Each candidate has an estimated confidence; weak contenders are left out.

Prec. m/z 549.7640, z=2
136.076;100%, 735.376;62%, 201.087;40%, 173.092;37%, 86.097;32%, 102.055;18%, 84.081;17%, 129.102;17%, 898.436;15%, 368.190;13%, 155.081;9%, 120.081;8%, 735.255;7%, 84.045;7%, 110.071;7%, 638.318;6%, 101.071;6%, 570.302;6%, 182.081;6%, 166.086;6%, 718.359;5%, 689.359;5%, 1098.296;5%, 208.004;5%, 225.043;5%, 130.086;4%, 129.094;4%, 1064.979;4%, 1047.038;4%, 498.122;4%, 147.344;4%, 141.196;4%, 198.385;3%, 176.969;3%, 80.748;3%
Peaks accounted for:
166.086 → y1 +F
638.318 → y5
735.376 → y6 +P
368.190 → y6++
898.436 → y7 +Y
201.087 → b2 +AE
718.359 → y6-NH3
173.092 → a2
84.045 → imm. E-H2O
101.071 → imm. Q
102.055 → imm. E
120.081 → imm. F
136.076 → imm. Y
Call: AEYPSRTQF
How sure: 98%
Not ruled out: none close
Modifications: none | Formula: C49H71N13O16 | Share of listed intensity explained: 67% | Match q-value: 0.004 | Protein: Collagen alpha-3(V) chain (COL5A3, P25940) | Position in protein: 358-366 | Precursor neutral mass: 1097.513 Da | Order not shown by the fragments: A1-E2, S5-Q8

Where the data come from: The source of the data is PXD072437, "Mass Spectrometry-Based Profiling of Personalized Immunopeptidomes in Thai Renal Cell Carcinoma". Organism(s): Homo sapiens. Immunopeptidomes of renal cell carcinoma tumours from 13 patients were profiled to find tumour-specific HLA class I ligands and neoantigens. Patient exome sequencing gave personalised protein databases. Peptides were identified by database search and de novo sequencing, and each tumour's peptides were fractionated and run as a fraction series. Recorded for this sample: material: kidney tumour tissue; clinical group: renal cell carcinoma; extract: HLA class I immunopeptides (W6/32 immunoprecipitation); fraction: 1. Prep note: protease digestion skipped. Measurements were performed with Q Exactive HF as the instrument.